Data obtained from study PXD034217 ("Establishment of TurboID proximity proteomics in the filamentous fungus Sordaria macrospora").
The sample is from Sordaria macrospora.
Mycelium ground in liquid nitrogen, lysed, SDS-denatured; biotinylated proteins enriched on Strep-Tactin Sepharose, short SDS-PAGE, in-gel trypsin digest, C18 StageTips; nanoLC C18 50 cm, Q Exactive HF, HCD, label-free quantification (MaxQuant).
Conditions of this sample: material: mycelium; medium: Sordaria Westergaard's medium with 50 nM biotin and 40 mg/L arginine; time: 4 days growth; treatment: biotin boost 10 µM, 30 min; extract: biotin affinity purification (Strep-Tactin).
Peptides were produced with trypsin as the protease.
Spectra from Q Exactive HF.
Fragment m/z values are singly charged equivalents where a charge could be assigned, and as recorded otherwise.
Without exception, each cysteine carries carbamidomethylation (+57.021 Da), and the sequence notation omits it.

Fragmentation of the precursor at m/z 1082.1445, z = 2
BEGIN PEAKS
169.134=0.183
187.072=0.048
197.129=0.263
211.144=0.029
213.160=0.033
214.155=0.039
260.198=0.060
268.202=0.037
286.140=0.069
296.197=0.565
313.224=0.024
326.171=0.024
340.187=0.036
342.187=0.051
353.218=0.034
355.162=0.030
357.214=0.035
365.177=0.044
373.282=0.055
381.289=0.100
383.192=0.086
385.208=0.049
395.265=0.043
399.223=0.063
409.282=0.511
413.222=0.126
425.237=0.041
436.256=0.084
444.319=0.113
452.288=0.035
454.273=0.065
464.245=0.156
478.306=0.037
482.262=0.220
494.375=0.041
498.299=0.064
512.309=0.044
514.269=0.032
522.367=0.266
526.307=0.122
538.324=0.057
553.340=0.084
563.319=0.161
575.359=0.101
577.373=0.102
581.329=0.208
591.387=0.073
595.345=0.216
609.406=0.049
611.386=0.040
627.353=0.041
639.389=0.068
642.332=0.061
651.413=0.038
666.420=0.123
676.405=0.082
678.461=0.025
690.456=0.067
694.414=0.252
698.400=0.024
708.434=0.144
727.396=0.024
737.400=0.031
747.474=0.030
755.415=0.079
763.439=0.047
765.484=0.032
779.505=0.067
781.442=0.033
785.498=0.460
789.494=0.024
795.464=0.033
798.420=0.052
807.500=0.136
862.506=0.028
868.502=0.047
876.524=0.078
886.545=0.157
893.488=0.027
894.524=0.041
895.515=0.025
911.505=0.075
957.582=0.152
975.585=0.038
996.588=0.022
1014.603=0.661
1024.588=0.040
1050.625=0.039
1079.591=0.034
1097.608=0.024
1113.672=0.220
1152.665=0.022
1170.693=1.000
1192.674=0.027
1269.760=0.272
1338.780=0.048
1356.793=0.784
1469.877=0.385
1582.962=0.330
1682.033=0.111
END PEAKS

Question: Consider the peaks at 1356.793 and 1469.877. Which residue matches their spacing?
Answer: The observed gap, 113.084, agrees with the residue mass of leucine or isoleucine (L/I), 113.084.

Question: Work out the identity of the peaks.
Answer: internal-VP-CO = 169.134, b_2 = 187.072, internal-VP = 197.129, internal-PL = 211.144, internal-VL = 213.160, y_2 = 260.198, b_3 = 286.140, internal-VPV = 296.197, internal-PLM = 342.187, internal-GVPV = 353.218, internal-ISVG = 357.214, y_3 = 373.282, b_4 = 383.192, internal-VPVV = 395.265, internal-PVVL = 409.282, internal-PLMA = 413.222, y_4 = 444.319, b_5 = 482.262, internal-PVVLI = 522.367, internal-PLMAI = 526.307, b_6-H2O = 563.319, y_5 = 575.359, b_6 = 581.329, internal-PLMAIL = 639.389, a_7 = 666.420, b_7-H2O = 676.405, b_7 = 694.414, a_8 = 779.505, y_7 = 785.498, b_8-H2O = 789.494, b_8 = 807.500, b_9-H2O = 876.524, y_8 = 886.545, b_9 = 894.524, y_9 = 957.582, b_10-H2O = 975.585, y_10-H2O = 996.588, y_10 = 1014.603, b_11 = 1050.625, y_11 = 1113.672, y_12 = 1170.693, y_13 = 1269.760, y_14-H2O = 1338.780, y_14 = 1356.793, y_15 = 1469.877, y_16 = 1582.962, y_17 = 1682.033

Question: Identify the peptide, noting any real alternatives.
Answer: EGVPVVLISVGVGATPLMAILK
Certainty: near certain

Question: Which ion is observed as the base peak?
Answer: The signal at m/z 1170.693 is annotated y_12: the last 12 residues (GVGATPLMAILK), charge 1+.